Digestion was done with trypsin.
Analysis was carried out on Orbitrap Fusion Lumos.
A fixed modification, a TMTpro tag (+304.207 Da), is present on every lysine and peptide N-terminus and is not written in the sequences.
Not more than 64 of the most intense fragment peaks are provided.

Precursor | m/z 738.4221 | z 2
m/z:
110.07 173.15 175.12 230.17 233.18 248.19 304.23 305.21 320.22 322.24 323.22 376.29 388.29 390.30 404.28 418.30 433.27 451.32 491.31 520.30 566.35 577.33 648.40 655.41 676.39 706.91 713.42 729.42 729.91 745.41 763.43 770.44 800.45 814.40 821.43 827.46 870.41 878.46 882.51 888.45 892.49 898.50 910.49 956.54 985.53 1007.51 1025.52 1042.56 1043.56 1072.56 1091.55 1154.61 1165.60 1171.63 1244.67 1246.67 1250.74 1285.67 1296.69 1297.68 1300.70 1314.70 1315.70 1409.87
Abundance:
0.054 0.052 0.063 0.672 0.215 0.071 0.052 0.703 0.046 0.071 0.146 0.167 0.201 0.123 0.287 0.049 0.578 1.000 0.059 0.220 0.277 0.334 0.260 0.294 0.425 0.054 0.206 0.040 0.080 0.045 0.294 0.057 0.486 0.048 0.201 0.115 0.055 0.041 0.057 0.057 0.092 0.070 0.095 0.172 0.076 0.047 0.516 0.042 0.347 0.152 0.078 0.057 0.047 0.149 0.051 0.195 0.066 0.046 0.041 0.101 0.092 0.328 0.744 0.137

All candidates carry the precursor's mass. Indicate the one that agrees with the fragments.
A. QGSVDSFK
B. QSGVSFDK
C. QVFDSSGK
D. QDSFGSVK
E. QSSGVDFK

Candidate B. b and y ion matches: 8 for A, 13 for B, 4 for C, 4 for D and 9 for E.

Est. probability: 99%
Labelled peaks:
- 451.32: y1
- 566.35: y2
- 713.42: y3
- 800.45: y4
- 956.54: y6
- 1043.56: y7
- 433.27: b1
- 520.30: b2
- 577.33: b3
- 676.39: b4
- 763.43: b5
- 910.49: b6
- 1025.52: b7
- 745.41: b5-H2O
- 892.49: b6-H2O
- 1007.51: b7-H2O
- 648.40: a4
- 729.42: parent-H2O++
- 729.91: parent-NH3++
- 305.21: whole tag